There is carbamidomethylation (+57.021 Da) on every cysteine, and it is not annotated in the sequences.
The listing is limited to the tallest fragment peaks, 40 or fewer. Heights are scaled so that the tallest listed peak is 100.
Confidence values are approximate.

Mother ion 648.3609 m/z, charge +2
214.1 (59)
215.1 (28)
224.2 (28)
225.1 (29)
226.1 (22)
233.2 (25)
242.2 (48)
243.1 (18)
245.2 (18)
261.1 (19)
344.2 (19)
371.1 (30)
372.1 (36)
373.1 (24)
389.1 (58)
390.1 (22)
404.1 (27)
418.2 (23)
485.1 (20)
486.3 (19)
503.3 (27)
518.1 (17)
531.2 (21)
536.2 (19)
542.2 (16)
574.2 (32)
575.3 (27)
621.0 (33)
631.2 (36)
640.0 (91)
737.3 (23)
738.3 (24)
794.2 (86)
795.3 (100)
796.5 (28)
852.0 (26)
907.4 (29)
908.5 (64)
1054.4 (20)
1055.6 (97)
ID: QLFLGYAVAASR
Assignment confidence: high
Not ruled out: none close
PTMs: none | Precursor error: +3.0 ppm | Matched intensity: 42% | Bonds covered: 7 of 11 | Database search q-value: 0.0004 | Protein: Probable D-serine dehydratase (dsdA, P54555) | Protein positions: 242-253 | Order not fixed by the main ion series: Q1-L2, A9-R12
Fragment assignments: 214.1 -> a2; 224.2 -> b2-H2O; 225.1 -> b2-NH3; 242.2 -> b2; 371.1 -> b3-H2O; 372.1 -> b3-NH3; 389.1 -> b3; 404.1 -> y4; 485.1 -> b4-NH3 or y5-H2O; 503.3 -> y5; 531.2 -> a5; 542.2 -> b5-NH3; 574.2 -> y6; 737.3 -> y7; 794.2 -> y8; 907.4 -> y9; 1054.4 -> y10

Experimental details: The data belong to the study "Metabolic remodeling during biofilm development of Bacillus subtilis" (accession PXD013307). The sample comes from Bacillus subtilis subsp. subtilis NCIB 3610 = ATCC 6051 = DSM 10. Recorded for this sample: strain: NCIB 3610; material: pellicle biofilm cells; time: 28 h. Protein digestion was performed with trypsin. Method used for fragmentation: HCD. Low-resolution MS/MS; allow 0.5 m/z on fragment masses.